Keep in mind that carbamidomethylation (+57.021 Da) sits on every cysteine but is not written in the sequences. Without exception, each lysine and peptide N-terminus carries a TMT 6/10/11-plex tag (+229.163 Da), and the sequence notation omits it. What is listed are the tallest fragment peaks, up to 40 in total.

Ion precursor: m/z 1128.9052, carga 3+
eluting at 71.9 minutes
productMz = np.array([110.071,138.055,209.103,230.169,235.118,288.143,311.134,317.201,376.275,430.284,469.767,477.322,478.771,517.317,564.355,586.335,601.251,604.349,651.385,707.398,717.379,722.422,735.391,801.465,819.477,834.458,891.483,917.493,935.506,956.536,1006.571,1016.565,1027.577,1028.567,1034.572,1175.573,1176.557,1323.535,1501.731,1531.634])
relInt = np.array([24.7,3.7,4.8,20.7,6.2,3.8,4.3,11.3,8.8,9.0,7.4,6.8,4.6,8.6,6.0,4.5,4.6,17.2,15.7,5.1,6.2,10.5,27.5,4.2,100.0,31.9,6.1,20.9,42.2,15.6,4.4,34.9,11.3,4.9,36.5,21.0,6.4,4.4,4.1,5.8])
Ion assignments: 110.071 -> Imm-H; 209.103 -> AH internal; 230.169 -> cleaved tag; 235.118 -> HP internal; 317.201 -> b1+; 376.275 -> y1+; 469.767 -> y7-H2O++; 477.322 -> y2+; 478.771 -> y7++; 564.355 -> y3+; 651.385 -> y4+; 707.398 -> a5+; 717.379 -> b5-H2O+; 722.422 -> y5+; 735.391 -> b5+; 801.465 -> y6-H2O+; 819.477 -> y6+; 834.458 -> b6+; 956.536 -> y7+; 1027.577 -> y8+
Suggested sequence: SSMVTVPASTSETQTFTCNVAHPASSTK
ID confidence: 90%
Mods: only the fixed ones
Calculated monoisotopic mass: 3383.6743 Da
Precursor error: +5.7 ppm
Measured neutral mass: 3383.694 Da

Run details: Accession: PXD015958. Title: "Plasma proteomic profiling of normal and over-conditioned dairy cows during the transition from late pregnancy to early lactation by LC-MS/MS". Sample: Bos taurus. Experimental condition: strain: Holstein; material: blood plasma. The proteins underwent trypsin digestion. The data come from Q Exactive Plus.